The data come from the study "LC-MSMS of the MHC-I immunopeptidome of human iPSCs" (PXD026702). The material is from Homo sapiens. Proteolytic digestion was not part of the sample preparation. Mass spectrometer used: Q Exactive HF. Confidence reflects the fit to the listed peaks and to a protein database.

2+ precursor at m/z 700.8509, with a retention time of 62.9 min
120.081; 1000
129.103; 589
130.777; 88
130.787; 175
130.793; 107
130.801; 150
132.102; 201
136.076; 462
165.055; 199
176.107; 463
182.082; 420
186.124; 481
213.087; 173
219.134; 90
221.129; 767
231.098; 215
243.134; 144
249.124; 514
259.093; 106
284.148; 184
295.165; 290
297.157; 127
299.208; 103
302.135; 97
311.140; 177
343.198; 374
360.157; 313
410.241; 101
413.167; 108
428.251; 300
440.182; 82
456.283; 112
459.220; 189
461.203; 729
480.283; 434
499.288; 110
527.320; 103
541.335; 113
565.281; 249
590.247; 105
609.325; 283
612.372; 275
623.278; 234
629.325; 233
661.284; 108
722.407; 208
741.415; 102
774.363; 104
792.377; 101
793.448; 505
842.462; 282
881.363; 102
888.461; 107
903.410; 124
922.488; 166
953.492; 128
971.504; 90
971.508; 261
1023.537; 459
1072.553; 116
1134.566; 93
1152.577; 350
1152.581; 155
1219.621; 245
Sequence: FTETEALEGKIY (very strong, 99%)
Modified residues: none
Calculated mass: 1399.6871 Da
Mass error: +0.1 ppm
Explained intensity: 60%
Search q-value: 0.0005
Organism: Homo sapiens
Observed mass: 1399.687 Da
Residues the ladder does not order: F1-T2, G9-K10
Matched peaks:
imm(F)	120.081
imm(Y)	136.076
y1+	182.082
int. GK	186.124
int. TE-H2O	213.087
a2+	221.129
int. TE	231.098
int. LE	243.134
b2+	249.124
y2+	295.165
int. GKI	299.208
int. TEA	302.135
b3-H2O+	360.157
int. LEGK	428.251
b4-H2O+	461.203
y4+	480.283
b5-H2O+	590.247
y5+	609.325
b6-H2O+	661.284
y6+	722.407
b7-H2O+	774.363
b7+	792.377
y7+	793.448
b8-H2O+	903.410
y8+	922.488
y9+	1023.537
y10-H2O+	1134.566
y10+	1152.577
b11+	1219.621